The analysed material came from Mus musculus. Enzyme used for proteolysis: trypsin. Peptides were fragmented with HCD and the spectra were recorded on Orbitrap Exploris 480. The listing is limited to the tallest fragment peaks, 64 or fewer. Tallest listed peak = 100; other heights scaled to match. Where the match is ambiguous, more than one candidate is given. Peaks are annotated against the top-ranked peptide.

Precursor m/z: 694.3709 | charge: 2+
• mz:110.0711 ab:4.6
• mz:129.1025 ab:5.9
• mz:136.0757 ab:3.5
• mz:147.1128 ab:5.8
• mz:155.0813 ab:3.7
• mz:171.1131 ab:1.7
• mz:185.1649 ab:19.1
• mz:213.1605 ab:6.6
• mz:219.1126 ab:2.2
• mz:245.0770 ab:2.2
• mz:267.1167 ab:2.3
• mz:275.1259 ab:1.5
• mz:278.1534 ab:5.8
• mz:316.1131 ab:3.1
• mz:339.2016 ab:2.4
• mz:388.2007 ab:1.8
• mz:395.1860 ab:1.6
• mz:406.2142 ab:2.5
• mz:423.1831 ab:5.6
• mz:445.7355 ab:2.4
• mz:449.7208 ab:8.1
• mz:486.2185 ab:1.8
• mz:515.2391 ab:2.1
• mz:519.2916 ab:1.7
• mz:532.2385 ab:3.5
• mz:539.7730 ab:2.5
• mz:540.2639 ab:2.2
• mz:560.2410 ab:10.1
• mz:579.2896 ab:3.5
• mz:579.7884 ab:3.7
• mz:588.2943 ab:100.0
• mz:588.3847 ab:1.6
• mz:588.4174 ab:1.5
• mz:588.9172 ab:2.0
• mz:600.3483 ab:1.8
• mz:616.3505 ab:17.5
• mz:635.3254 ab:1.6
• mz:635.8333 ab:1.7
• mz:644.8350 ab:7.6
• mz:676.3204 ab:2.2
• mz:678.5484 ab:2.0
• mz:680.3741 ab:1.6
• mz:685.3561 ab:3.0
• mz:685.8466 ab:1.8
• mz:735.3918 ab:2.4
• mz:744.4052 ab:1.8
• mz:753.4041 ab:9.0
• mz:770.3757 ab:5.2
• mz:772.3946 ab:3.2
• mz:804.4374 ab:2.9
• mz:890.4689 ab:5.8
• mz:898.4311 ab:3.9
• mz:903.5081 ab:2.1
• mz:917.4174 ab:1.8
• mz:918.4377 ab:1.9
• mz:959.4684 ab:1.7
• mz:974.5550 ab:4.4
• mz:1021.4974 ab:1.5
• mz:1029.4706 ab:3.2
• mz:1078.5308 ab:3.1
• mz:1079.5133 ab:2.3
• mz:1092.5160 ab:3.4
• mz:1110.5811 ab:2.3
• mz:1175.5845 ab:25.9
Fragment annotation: 110.0711 is Imm-H, 129.1025 is y1-H2O, 147.1128 is y1, 155.0813 is int(PG), 185.1649 is a2, 213.1605 is b2, 275.1259 is int(HH), 278.1534 is y2, 339.2016 is int(PIQ), 388.2007 is y3-H2O, 406.2142 is y3, 423.1831 is int(PGMH), 445.7355 is y7 2+, 519.2916 is y4, 539.7730 is y9 2+, 560.2410 is int(PGMHH), 579.7884 is y10-NH3 2+, 588.2943 is y10 2+, 616.3505 is y5, 635.3254 is b6, 644.8350 is y11 2+, 685.3561 is precursor-H2O 2+, 685.8466 is precursor-NH3 2+, 753.4041 is y6, 772.3946 is b7, 890.4689 is y7, 1021.4974 is y8, 1078.5308 is y9, 1110.5811 is b10, 1175.5845 is y10
Matches:
1) VLPGMHHPIQMK - near certain
Molecular formula: C62H102N18O14S2
Theoretical neutral mass: 1386.7264 Da
Explained intensity: 75%